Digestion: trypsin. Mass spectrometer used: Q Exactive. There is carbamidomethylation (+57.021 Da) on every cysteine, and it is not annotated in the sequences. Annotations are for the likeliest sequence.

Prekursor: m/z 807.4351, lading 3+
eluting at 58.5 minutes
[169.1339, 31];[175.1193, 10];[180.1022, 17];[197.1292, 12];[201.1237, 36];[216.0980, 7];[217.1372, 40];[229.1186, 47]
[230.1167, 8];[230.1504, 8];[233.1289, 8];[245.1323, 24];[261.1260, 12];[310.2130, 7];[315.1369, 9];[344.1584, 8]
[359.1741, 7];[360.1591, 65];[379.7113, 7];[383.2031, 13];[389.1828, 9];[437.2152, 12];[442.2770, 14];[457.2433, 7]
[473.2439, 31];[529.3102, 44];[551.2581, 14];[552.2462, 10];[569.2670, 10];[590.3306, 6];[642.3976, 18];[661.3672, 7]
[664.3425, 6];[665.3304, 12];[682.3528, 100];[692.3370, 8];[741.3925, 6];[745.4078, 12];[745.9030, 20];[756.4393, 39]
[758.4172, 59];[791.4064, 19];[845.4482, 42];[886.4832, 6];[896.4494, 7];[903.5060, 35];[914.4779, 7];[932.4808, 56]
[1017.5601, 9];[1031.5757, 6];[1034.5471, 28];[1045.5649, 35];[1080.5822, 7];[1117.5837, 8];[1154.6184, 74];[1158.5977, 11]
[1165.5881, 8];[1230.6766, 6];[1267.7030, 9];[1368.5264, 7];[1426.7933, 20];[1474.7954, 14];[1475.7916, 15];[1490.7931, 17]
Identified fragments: {"y1": 175.1193, "y4": 442.2770, "y5": 529.3102, "y6": 642.3976, "y7": 756.4393, "y8": 903.5060, "y9": 1034.5471, "y13": 1490.7931, "y13^2": 745.9030, "y18^2": 1031.5757, "b2": 245.1323, "b3": 359.1741, "y8-NH3": 886.4832, "y10-CH4SO": 1117.5837, "y11-CH4SO": 1230.6766, "y13-CH4SO": 1426.7933, "b8-NH3^2": 457.2433, "a2": 217.1372, "internal PVL": 310.2130, "internal NTQ": 344.1584}
Suggested sequence: IMNTQLTKPVLM(+15.99)MFNISGPIR
Assignment confidence: highly likely
Alternatives: IMNTQLTKP(+15.99)VLMMFNISGPIR [less likely]
Too few site-determining ions to place the modification firmly.
Molecular formula: C107H182N28O29S3 | Calculated mass: 2419.2790 Da | Intensity explained: 29% | Cleavages seen: 10 of 20 | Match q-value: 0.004 | Observed mass: 2419.283 Da